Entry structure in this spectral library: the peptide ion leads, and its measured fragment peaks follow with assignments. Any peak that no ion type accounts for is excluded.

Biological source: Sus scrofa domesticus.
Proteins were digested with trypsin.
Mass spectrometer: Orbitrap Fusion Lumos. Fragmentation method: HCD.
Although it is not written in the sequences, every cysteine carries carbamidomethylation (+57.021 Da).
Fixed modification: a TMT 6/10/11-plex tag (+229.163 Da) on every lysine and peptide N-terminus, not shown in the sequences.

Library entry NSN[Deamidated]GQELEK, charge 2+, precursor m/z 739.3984
230.170/1.00 = intact tag; 316.218/0.07 = a1; 344.213/0.22 = b1; 376.275/0.38 = y1; 403.250/0.09 = a2
431.245/0.15 = b2; 505.318/0.17 = y2; 529.245/0.06 = b3-NH3; 546.272/0.89 = b3; 603.293/0.07 = b4
618.402/0.15 = y3; 703.356/0.05 = a5; 729.432/0.03 = y4-H2O; 730.885/0.04 = precursor-NH3(2+); 731.351/0.07 = b5
747.444/0.06 = y4; 832.398/0.05 = a6; 860.393/0.16 = b6; 914.513/0.04 = y6-H2O; 932.523/0.60 = y6
945.482/0.04 = a7; 973.477/0.08 = b7; 1047.550/0.09 = y7; 1102.520/0.07 = b8; 1134.583/0.06 = y8
Certainty: 0.99

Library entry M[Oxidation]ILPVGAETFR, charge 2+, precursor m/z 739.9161
120.081/0.14 = immonium F; 158.092/0.07 = y1-NH3; 175.119/0.29 = y1; 230.170/1.00 = intact tag; 254.149/0.04 = internal-PVG
305.160/0.08 = y2-NH3; 322.187/0.05 = y2; 325.187/0.05 = internal-PVGA; 377.206/0.08 = b1; 423.235/0.09 = y3
426.292/0.20 = b2-CH4SO; 454.230/0.05 = internal-PVGAE; 539.376/0.21 = b3-CH4SO; 603.373/0.07 = b3; 680.336/0.05 = y6
707.916/0.39 = precursor-CH4SO(2+); 735.496/0.06 = b5-CH4SO; 792.518/0.09 = b6-CH4SO; 859.431/0.06 = y8-NH3; 876.457/0.33 = y8
989.540/0.12 = y9; 1102.625/0.12 = y10
Certainty: 0.99

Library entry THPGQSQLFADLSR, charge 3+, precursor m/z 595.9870
110.071/0.21 = immonium H; 120.081/0.12 = immonium F; 155.081/0.08 = internal-PG; 158.092/0.11 = y1-NH3; 175.119/0.39 = y1
201.123/0.06 = internal-LS; 216.098/0.09 = internal-QS; 230.170/0.71 = intact tag; 245.124/0.13 = y2-NH3; 262.151/0.06 = y2
283.140/0.16 = internal-PGQ; 303.223/0.09 = a1; 311.679/0.11 = b4(2+); 331.218/0.42 = b1; 334.139/0.13 = internal-FAD
370.172/0.07 = internal-PGQS; 375.235/0.41 = y3; 375.708/0.14 = b5(2+); 410.219/0.14 = b6-H2O(2+); 419.226/0.07 = b6(2+)
440.282/0.27 = a2; 447.223/0.06 = internal-LFAD; 450.268/0.12 = b2-H2O; 468.277/1.00 = b2; 474.248/0.06 = b7-H2O(2+)
490.261/0.11 = y4; 561.299/0.21 = y5; 622.351/0.14 = b4; 708.366/0.39 = y6; 750.409/0.06 = b5
803.448/0.05 = y7-H2O; 821.450/0.26 = y7; 932.483/0.08 = y8-NH3; 949.508/0.06 = y8; 1036.539/0.14 = y9
1221.620/0.05 = y11
Certainty: 0.99

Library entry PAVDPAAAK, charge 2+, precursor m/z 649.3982
169.097/0.02 = internal-PA; 230.170/1.00 = intact tag; 240.134/0.04 = internal-PAA; 311.171/0.02 = internal-PAAA; 370.265/0.09 = a2
376.275/0.37 = y1; 383.192/0.02 = internal-AVDP; 398.260/0.21 = b2; 447.312/0.11 = y2; 469.333/0.06 = a3
497.328/0.11 = b3; 518.349/0.10 = y3; 589.386/0.04 = y4; 612.354/0.49 = b4; 686.438/0.62 = y5
752.448/0.02 = a6; 780.443/0.05 = b6; 801.464/0.08 = y6; 851.479/0.04 = b7; 900.531/0.02 = y7
922.514/0.02 = b8
Certainty: 0.99